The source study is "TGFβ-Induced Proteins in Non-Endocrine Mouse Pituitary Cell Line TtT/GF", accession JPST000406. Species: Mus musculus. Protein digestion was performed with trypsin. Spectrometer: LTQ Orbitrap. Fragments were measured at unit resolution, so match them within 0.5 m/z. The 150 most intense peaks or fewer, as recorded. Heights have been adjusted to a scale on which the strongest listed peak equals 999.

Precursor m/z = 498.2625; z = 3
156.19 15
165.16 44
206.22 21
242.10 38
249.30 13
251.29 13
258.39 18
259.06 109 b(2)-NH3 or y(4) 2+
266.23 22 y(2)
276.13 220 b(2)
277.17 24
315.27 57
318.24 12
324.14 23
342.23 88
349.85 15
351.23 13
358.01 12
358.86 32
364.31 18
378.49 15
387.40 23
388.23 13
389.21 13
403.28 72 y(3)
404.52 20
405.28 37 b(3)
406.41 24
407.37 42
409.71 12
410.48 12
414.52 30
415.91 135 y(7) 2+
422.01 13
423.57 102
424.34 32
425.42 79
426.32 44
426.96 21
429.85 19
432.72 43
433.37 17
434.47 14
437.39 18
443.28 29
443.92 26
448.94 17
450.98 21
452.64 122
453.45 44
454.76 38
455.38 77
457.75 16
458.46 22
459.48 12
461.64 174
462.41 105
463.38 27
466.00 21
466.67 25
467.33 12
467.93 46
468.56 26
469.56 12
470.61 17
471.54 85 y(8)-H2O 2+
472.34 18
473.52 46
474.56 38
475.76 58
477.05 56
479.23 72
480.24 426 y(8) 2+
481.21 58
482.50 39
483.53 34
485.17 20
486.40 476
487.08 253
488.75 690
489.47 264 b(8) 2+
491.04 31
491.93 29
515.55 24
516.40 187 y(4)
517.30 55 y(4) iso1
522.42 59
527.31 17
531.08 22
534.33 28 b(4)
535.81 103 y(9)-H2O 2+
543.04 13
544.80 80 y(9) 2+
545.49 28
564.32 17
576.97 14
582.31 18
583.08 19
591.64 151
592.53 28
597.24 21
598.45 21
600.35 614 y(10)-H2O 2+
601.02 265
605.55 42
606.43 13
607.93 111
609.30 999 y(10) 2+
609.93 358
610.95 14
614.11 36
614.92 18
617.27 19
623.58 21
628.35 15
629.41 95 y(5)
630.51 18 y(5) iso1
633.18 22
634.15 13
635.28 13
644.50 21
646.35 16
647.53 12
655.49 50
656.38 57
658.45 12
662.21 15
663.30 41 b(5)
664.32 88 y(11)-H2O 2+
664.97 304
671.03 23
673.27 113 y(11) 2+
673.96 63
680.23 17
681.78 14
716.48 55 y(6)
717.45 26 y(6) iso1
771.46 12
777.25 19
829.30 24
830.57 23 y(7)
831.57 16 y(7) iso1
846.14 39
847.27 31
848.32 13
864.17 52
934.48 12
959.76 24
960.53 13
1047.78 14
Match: FQEEENSLLHLK[Label:13C(6)]
Reliability: 0.99
Also possible: none
PTMs: a heavy SILAC label on K12
Elemental formula: C60[13C]6H103N17O22
Monoisotopic mass: 1491.7665 Da
Share of listed intensity explained: 39%
Bonds covered: 10 of 11
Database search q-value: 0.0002
Measured neutral mass: 1491.766 Da